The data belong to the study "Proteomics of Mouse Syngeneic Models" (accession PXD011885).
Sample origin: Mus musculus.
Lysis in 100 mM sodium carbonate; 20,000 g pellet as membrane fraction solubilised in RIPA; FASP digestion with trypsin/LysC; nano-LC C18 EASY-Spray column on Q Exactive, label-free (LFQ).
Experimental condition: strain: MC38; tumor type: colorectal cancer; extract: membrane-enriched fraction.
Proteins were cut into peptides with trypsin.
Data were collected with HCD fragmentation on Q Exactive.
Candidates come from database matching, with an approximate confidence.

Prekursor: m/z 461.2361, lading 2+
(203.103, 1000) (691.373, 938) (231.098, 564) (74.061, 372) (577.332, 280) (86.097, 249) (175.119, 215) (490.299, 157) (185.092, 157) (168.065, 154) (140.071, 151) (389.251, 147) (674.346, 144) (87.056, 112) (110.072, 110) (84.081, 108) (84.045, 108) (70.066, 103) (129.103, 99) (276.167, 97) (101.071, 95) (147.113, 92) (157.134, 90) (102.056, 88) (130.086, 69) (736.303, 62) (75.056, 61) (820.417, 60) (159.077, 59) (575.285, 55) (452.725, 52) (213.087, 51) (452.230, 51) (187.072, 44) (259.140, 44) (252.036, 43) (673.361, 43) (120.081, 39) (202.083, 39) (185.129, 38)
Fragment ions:
175.119 → y(1) +R
276.167 → y(2) +T
389.251 → y(3) +L
490.299 → y(4) +T
577.332 → y(5) +S
691.373 → y(6) +N
820.417 → y(7) +E
231.098 → b(2) +TE
259.140 → y(2)-17
673.361 → y(6)-18
674.346 → y(6)-17
213.087 → b(2)-18
74.061 → a(1)
203.103 → a(2)
452.230 → p-18(2+)
452.725 → p-17(2+)
202.083 → internal NS
84.045 → imm. E-18
86.097 → imm. L/I
87.056 → imm. N
102.056 → imm. E
Best match: TENSTLTR (confident)
PTMs: none
Mass error: +1.4 ppm
Backbone bonds with an ion: 7 of 7
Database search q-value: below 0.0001
Species: Mus musculus
Neutral mass: 920.458 Da